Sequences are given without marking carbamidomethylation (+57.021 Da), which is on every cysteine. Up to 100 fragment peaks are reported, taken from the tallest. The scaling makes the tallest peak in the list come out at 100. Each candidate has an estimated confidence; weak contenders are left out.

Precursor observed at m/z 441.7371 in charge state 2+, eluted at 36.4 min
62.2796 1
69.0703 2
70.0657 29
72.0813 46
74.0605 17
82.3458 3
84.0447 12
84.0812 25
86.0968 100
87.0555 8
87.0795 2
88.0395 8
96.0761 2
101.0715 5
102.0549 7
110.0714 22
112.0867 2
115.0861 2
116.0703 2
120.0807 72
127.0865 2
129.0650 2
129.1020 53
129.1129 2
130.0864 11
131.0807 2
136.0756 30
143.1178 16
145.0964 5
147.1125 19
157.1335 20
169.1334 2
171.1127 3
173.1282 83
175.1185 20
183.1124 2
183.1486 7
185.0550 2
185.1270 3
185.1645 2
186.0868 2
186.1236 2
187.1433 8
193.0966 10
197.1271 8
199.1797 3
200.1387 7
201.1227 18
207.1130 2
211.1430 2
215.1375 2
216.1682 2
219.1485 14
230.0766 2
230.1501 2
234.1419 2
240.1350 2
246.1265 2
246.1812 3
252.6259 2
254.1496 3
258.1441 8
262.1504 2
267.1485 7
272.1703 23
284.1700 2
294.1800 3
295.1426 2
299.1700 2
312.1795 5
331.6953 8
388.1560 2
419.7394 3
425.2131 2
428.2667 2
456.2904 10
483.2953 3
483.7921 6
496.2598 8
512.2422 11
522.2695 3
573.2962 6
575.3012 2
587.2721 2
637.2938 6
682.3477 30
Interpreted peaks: 86.10 -> imm L/I | 173.13 -> a2 | 682.35 -> y6 | 136.08 -> imm Y | 175.12 -> y1 | 201.12 -> b2 | 512.24 -> y4 | 258.14 -> b3 | 112.09 -> imm R-NH3 | 425.21 -> y3 | 183.11 -> b2-H2O | 240.14 -> b3-H2O | 230.15 -> a3 | 129.11 -> imm R | 262.15 -> y2
Call: SIGLSYSR
Conf.: 0.99
Lower-ranked matches: none close
Modified residues: none; Molecular formula: C38H63N11O13; Cleavages seen: 6 of 7

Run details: The sample comes from Nasonia vitripennis. Digest: trypsin. The mass spectrometer used for acquisition was Q Exactive HF.